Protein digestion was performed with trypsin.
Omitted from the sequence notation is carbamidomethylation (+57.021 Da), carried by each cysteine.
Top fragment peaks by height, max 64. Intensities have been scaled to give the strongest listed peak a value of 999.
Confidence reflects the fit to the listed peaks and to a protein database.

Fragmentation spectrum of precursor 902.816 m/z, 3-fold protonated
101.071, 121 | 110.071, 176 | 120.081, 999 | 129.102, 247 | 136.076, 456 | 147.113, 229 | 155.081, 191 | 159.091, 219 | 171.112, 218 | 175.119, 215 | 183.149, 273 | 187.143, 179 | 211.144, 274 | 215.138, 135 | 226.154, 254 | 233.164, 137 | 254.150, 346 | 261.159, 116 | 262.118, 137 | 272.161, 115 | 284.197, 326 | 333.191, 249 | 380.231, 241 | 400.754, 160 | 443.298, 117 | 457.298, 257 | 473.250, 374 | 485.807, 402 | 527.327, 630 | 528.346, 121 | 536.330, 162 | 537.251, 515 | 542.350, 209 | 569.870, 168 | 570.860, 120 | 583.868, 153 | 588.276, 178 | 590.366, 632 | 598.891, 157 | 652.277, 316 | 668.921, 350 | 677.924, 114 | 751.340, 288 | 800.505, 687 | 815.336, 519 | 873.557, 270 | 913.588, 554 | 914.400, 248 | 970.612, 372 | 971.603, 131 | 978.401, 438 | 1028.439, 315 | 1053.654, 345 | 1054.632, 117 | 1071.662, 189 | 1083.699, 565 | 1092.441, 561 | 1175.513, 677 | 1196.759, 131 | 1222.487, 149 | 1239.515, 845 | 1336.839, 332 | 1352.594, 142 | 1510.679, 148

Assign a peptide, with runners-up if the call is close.
LGIPGPKPLPLLGTIFNYYDGM[Oxidation]WK
P(correct): 0.99

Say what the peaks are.
120.081 imm. F; 129.102 y1-H2O; 136.076 imm. Y; 147.113 y1; 155.081 internal-PG; 159.091 imm. W; 171.112 b2; 183.149 internal-IP-CO; 187.143 internal-TI-CO; 211.144 internal-IP; 215.138 internal-TI; 226.154 internal-PK; 233.164 internal-IF-CO; 254.150 internal-LGT-H2O; 261.159 internal-IF; 262.118 internal-FN; 272.161 internal-LGT; 284.197 b3; 333.191 y2; 380.231 internal-PGPK; 473.250 y4-CH4SO; 485.807 b10^2+; 537.251 y4; 542.350 b11^2+; 588.276 y5-CH4SO; 590.366 internal-PGPKPL; 598.891 b12^2+; 652.277 y5; 668.921 b14-H2O^2+; 677.924 b14^2+; 751.340 y6-CH4SO; 815.336 y6; 873.557 b9; 914.400 y7-CH4SO; 970.612 b10; 978.401 y7; 1083.699 b11; 1092.441 y8; 1175.513 y9-CH4SO; 1196.759 b12; 1222.487 y9-NH3; 1239.515 y9; 1336.839 b14-H2O; 1352.594 y10; 1510.679 y12

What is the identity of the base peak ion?
You are looking at imm. F at m/z 120.081, which corresponds to the immonium ion of phenylalanine.

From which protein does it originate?
Cytochrome P450 3A25 (Cyp3a25, O09158), residues 36 to 59.

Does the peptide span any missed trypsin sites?
No.